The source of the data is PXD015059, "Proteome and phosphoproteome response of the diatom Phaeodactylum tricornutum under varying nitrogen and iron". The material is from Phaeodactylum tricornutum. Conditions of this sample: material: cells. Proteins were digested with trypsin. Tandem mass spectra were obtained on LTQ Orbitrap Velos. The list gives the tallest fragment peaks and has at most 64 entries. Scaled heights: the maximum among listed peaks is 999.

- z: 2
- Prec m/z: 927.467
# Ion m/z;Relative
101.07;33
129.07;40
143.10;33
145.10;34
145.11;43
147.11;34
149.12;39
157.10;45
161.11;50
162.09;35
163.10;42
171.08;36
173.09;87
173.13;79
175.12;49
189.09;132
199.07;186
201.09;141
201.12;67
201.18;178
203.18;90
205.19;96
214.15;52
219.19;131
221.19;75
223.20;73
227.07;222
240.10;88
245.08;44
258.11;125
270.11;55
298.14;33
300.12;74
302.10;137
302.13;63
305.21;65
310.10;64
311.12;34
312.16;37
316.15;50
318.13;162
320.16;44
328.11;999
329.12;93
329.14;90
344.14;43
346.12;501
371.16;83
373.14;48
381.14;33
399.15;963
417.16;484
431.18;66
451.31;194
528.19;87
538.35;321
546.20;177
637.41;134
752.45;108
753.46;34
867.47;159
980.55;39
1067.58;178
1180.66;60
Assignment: [+42.0106]-SDTAEQISIDDVSK[+304.2054]
Probability: 99%
Modifications: acetylation on the N-terminus and an iTRAQ 8-plex tag on K14
Formula: C70[13C]7H128N19[15N]O32
Explained intensity: 71%
Bond coverage: 12 of 13
Organism: Phaeodactylum tricornutum
Order not shown by the fragments: S1-D2
Fragment matches:
ion	m/z
imm(Q)	101.07
internal TA-CO	145.10
internal TA	173.09
internal IS-CO	173.13
internal AE	201.09
internal IS	201.12
b2-H2O	227.07
internal EQ-H2O	240.10
b2	245.08
internal EQ	258.11
internal TAE	302.13
cleaved tag	305.21
a3	318.13
b3-H2O	328.11
internal IDD	344.14
b3	346.12
b4-H2O	399.15
b4	417.16
internal SIDD	431.18
y1	451.31
b5-H2O	528.19
y2	538.35
b5	546.20
y3	637.41
y4	752.45
y5	867.47
y6	980.55
y7	1067.58
y8	1180.66